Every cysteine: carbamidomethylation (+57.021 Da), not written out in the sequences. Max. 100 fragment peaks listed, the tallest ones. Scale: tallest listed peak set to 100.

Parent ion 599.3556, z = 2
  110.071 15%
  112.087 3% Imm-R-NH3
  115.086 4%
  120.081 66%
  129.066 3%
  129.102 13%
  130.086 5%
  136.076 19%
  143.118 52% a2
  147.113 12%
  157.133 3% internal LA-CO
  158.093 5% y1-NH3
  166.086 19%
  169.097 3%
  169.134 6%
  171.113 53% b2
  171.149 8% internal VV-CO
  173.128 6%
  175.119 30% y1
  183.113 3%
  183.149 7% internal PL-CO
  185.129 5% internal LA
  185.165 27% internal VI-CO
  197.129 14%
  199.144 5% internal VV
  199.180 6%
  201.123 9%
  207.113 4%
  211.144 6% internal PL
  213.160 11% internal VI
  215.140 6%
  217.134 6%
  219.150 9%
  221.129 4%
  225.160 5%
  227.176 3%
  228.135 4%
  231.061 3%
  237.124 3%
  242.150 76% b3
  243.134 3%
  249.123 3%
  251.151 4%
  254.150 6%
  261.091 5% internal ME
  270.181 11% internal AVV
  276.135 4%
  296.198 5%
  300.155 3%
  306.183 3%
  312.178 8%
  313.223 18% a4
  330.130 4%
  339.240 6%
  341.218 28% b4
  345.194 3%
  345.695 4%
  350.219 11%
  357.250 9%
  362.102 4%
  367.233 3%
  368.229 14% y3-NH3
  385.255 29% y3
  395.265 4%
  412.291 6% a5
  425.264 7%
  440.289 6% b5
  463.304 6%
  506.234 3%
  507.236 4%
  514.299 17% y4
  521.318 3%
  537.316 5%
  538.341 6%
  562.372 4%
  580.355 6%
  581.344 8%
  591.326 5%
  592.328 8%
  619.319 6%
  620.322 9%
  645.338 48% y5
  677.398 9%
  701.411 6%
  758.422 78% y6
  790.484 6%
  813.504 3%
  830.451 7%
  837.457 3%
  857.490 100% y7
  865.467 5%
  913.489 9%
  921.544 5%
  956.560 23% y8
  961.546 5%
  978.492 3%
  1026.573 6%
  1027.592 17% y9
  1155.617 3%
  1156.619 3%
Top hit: GLAVVIMEPLR
Probability: 99%
Elemental formula: C54H96N14O14S
Intensity explained: 58%
Neutral mass: 1196.697 Da
Residues the ladder does not order: G1-L2, P9-L10

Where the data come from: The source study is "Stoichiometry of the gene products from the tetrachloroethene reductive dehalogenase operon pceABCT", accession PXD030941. The sample comes from Dehalobacter restrictus. The digesting enzyme was trypsin. The fragmentation method was HCD, and the measurements were made on Orbitrap Exploris 480.